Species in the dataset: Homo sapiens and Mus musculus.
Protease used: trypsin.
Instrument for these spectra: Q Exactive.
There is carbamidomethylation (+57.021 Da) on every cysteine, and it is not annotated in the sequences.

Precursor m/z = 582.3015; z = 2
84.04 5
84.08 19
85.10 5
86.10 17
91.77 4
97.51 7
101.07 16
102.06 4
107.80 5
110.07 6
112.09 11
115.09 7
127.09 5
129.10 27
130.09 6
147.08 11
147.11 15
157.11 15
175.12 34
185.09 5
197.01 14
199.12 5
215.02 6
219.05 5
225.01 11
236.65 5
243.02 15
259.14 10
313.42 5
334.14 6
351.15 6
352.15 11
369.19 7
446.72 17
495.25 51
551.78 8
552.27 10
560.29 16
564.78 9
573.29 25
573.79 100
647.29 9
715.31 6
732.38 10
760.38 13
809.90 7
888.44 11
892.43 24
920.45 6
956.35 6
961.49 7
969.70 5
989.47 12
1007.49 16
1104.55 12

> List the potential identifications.
RSAATCLQTR
Probability: 0.99
Alternatives: none

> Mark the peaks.
  573.79 prec-NH3++
  495.25 b9++
  175.12 y1
  573.29 prec-H2O++
  86.10 immonium L/I
  1007.49 y9
  101.07 immonium Q
  157.11 y1-H2O
  760.38 b7
  989.47 b9
  888.44 b8
  112.09 immonium R-NH3
  259.14 y2-NH3
  732.38 a7
  647.29 b6
  961.49 a9
  369.19 b4-NH3
  920.45 y8
  84.04 immonium Q-NH3

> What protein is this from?
[Pyruvate dehydrogenase [acetyl-transferring]]-phosphatase 1, mitochondrial (PDP1, Q9P0J1, Homo sapiens), residues 127 to 136 (other genes whose proteins hold it: 1).

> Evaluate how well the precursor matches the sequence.
Computed m/z 582.3011, giving +0.7 ppm error.